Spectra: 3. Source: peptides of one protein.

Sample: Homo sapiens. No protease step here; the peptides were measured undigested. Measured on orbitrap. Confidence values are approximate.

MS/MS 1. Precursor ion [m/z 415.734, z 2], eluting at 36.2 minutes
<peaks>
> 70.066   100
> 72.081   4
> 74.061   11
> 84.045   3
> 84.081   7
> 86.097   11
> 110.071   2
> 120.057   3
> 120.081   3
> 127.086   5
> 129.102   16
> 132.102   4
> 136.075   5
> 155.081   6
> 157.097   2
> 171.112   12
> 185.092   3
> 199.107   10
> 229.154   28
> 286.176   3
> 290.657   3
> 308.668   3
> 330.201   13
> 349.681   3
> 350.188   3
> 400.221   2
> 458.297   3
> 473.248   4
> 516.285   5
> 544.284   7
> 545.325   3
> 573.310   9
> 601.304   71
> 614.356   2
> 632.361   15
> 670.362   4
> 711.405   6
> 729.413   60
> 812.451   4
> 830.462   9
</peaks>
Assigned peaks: P immonium (70.066), y(7) (729.413), y(6) (632.361), y(3) (330.201), a(2) (171.112), L/I immonium (86.097), a(1) (74.061), b(2) (199.107), p (830.462), K-NH3 immonium (84.081), y(7)-H2O (711.405), y(1) (132.102), y(5) (545.325), b(7)++ (350.188), b(6)-H2O++ (290.657), y(4) (458.297), int(PS) (185.092), y(6)-H2O (614.356), int(PSSK) (400.221), int(PS-CO) (157.097)
Call: TPSSKPTL, probability 99%

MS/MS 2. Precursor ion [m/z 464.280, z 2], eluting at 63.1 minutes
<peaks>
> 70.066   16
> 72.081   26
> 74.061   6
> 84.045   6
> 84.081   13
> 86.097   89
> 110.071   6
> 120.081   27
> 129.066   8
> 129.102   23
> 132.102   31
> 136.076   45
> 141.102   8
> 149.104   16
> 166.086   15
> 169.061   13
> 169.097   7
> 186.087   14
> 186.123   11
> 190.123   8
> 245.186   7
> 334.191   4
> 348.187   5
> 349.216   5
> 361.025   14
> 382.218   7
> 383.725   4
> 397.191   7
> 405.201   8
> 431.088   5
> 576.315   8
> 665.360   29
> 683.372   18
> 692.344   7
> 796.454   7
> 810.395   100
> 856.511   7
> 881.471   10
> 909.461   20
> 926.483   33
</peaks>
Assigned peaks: L/I immonium (86.097), y(1) (132.102), b(7)-H2O (665.360), V immonium (72.081), b(7) (683.372), P immonium (70.066), K-NH3 immonium (84.081), a(2) (141.102), y(2) (245.186), b(8) (796.454), y(8) (856.511), b(2) (169.097), T immonium (74.061)
Call: APAKDVTLL, probability 90%; APQLTTAIL, probability 5%

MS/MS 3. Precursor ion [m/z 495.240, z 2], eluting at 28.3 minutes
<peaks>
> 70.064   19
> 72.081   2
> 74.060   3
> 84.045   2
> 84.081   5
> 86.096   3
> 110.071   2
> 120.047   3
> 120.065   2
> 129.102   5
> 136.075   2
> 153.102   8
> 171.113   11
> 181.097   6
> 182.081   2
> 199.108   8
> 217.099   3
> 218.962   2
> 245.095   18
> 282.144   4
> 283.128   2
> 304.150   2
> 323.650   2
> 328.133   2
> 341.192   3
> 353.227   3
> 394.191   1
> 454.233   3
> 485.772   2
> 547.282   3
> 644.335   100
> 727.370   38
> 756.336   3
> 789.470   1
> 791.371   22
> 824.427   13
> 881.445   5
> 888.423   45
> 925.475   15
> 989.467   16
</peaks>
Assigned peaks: y(6) (644.335), y(8) (888.423), y(7)-CH4SO (727.370), y(7) (791.371), P immonium (70.064), int(PM[Oxidation]) (245.095), p (989.467), y(8)-CH4SO (824.427), a(2) (171.113), b(2) (199.108), b(2)-H2O (181.097), b(3)-CH4SO (282.144), y(5) (547.282), a(1) (74.060), int(PSR) (341.192), int(PM[Oxidation]-CO) (217.099), y(3) (304.150), b(3)-H2O (328.133), y(1) (120.065)
Call: TPM[Oxidation]PSRPST, probability 99%

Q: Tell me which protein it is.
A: Microtubule-associated protein 4 (MAP4, P27816).

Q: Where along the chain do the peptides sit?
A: TPSSKPTL (76-83), APAKDVTLL (343-351), TPMPSRPST (892-900).

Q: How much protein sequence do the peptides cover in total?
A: They cover 26 of 1152 residues (2%).